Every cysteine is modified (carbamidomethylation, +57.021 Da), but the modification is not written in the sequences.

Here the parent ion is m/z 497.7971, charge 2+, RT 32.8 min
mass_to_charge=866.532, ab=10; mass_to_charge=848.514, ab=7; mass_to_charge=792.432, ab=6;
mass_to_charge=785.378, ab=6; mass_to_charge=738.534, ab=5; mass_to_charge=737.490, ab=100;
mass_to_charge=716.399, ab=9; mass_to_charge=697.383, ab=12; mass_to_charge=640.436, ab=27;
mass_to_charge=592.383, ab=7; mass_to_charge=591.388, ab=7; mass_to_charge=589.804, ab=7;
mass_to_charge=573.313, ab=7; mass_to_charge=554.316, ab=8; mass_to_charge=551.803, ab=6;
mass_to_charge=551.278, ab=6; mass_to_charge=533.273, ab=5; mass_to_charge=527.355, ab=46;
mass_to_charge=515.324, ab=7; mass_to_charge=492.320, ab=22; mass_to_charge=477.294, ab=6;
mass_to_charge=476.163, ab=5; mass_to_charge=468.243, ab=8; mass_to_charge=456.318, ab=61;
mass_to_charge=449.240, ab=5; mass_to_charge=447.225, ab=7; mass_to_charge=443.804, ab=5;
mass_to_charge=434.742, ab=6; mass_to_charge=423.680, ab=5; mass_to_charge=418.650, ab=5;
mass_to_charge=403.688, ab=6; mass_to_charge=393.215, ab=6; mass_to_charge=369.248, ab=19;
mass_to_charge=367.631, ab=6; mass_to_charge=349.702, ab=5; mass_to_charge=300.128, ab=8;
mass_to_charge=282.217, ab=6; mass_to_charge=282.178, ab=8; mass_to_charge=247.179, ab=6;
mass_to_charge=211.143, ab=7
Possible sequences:
#1 GAEPLAPLVK - 0.99
Formula: C46H79N11O13 | Calculated mass: 993.5859 Da | Precursor error: -6.3 ppm | Matched intensity: 60% | Backbone bonds with an ion: 5 of 9 | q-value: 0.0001 | Termini: one end was not made by the enzyme
Fragment annotation:
- 456.318: y4
- 527.355: y5
- 640.436: y6
- 737.490: y7
- 369.248: y7(2+)
- 866.532: y8
- 468.243: b5
- 848.514: y8-18
- 211.143: int PL
- 282.178: int PLA
- 591.388: int PLAPLV

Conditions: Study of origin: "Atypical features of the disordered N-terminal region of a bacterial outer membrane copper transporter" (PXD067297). Organism: Caulobacter vibrioides NA1000. Conditions of this sample: strain: NA1000; medium: PYE. The digesting enzyme was trypsin. The mass spectrometer used for acquisition was timsTOF Pro.